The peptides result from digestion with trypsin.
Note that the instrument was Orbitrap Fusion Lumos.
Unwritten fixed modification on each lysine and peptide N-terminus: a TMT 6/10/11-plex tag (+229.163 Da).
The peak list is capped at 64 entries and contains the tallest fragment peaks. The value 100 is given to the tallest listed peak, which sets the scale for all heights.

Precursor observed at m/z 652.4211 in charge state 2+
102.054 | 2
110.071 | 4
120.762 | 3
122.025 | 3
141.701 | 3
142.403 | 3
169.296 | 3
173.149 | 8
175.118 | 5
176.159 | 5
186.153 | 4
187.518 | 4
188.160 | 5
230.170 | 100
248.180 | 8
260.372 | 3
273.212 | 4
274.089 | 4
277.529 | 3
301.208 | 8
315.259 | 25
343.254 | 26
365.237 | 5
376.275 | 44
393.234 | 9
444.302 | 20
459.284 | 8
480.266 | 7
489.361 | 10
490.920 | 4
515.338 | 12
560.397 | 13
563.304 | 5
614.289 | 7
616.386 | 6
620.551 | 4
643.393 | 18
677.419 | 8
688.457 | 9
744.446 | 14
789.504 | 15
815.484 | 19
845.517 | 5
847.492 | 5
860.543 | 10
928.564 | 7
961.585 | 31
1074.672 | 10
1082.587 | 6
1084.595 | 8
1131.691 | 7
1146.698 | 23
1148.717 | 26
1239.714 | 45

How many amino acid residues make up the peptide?
8 residues.

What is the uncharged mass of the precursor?
The neutral mass is 1302.828 Da, from (m/z − 1.00728) × 2.

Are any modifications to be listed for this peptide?
The answer is no.

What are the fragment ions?
230.170 (cleaved tag); 315.259 (a_1); 343.254 (b_1); 376.275 (y_1); 444.302 (b_2); 489.361 (y_2); 515.338 (b_3); 560.397 (y_3); 616.386 (b_4); 688.457 (y_4); 744.446 (b_5); 789.504 (y_5); 815.484 (b_6); 860.543 (y_6); 928.564 (b_7); 961.585 (y_7)

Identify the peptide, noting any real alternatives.
1) ITATQALK 0.99

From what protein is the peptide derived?
Cyclin-dependent kinase 7 (CDK7, A0A8C0M946), residues 284 to 291; number of other genes with the same peptide: 1.

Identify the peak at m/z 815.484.
The peak at m/z 815.484 belongs to b_6, i.e. the first 6 residues (ITATQA), charge 1+.